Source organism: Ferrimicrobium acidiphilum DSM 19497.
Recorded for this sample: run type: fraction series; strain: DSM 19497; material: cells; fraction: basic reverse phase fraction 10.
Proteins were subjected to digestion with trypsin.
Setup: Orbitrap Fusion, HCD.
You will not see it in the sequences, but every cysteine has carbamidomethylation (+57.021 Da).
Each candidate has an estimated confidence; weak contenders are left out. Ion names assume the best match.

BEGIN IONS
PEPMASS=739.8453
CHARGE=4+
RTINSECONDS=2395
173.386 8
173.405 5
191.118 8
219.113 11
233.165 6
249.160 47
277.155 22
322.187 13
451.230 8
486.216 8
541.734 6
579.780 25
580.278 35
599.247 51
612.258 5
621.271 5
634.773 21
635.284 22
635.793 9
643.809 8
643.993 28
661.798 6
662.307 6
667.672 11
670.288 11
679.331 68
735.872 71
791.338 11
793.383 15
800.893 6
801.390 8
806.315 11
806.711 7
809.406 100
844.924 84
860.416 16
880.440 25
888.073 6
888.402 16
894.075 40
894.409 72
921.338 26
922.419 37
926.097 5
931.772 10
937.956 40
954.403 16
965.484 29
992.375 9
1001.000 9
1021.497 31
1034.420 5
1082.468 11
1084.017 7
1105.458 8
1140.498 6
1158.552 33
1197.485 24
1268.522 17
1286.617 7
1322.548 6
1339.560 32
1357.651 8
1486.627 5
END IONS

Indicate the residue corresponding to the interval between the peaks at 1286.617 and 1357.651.
Gap: 71.034 | Match: alanine (A) | Residue mass: 71.037

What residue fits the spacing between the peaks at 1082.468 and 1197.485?
Spacing 115.017 -> aspartate (D), residue mass 115.027.

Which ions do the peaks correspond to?
809.406: y13 2+, 844.924: y14 2+, 894.409: y22 3+ iso1, 735.872: y12 2+, 599.247: b9 2+, 249.160: a2, 937.956: y16 2+, 894.075: y22 3+, 922.419: y7, 580.278: y4, 1158.552: y9, 1339.560: b11, 1021.497: y8, 579.780: y9 2+, 880.440: y15 2+, 1197.485: b9, 277.155: b2, 1268.522: b10, 954.403: b7, 793.383: y6, 322.187: y2, 219.113: int. AF, 1082.468: b8, 670.288: b11 2+, 791.338: b6, 931.772: y23 3+, 643.809: y10 2+, 191.118: int. AF-CO, 1357.651: y11, 451.230: y3, 801.390: y13-NH3 2+ iso1, 806.711: y20 3+, 1286.617: y10, 800.893: y13-NH3 2+, 541.734: b8 2+, 1486.627: b12

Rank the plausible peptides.
YLFDHDYQDAAFLAQHVENVEEFR, 99%

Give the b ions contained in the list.
b2, b6, b7, b8, b9, b10, b11 and b12.

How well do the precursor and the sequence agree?
By calculation the m/z is 739.8439, which means an error of +1.9 ppm.